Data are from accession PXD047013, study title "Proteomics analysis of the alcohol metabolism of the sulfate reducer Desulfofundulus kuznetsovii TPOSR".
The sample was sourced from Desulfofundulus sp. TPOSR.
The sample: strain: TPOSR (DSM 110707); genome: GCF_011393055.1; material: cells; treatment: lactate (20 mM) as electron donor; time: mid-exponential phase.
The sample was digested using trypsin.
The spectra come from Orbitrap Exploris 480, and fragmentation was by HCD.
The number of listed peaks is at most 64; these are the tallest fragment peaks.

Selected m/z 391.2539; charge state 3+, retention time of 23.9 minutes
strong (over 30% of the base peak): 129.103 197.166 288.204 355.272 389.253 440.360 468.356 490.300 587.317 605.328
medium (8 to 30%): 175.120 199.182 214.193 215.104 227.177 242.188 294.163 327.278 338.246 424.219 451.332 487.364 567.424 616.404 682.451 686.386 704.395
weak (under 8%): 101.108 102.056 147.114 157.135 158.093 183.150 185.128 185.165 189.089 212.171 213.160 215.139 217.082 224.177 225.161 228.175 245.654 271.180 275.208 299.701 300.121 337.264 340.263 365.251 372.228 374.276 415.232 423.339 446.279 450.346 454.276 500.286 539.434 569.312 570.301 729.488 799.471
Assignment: KIIIVDTTLR
Match probability: 99%
Formula: C53H98N14O15
Calculated monoisotopic mass: 1170.7336 Da
Share of listed intensity explained: 79%
Cleavages seen: 8 of 9
Source protein: Homocitrate synthase (nifV, A0A6N7IQ17)
Location: 12-21
Observed mass: 1170.740 Da
Peaks accounted for:
m/z 101.108: a1+
m/z 158.093: y1-NH3+
m/z 175.120: y1+
m/z 185.165: IV-CO internal
m/z 189.089: DT-CO internal
m/z 199.182: II-CO internal
m/z 213.160: IV internal
m/z 214.193: a2+
m/z 215.104: VD internal
m/z 215.139: TL internal
m/z 217.082: DT internal
m/z 224.177: b2-H2O+
m/z 225.161: b2-NH3+
m/z 227.177: II internal
m/z 242.188: b2+
m/z 245.654: y4++
m/z 271.180: y2-NH3+
m/z 275.208: b5-H2O++
m/z 288.204: y2+
m/z 294.163: y5-H2O++
m/z 327.278: a3+
m/z 337.264: b3-H2O+
m/z 338.246: b3-NH3+
m/z 340.263: III internal
m/z 355.272: b3+
m/z 372.228: y3-NH3+
m/z 389.253: y3+
m/z 440.360: a4+
m/z 450.346: b4-H2O+
m/z 451.332: b4-NH3+
m/z 468.356: b4+
m/z 490.300: y4+
m/z 539.434: a5+
m/z 567.424: b5+
m/z 587.317: y5-H2O+
m/z 605.328: y5+
m/z 682.451: b6+
m/z 686.386: y6-H2O+
m/z 704.395: y6+
m/z 799.471: y7-H2O+
Probably co-isolated: QEAILEIVKK (3+, m/z 390.91): y1+ 147.114, y3+ 374.276, y4+ 487.364, y5+ 616.404, y6+ 729.488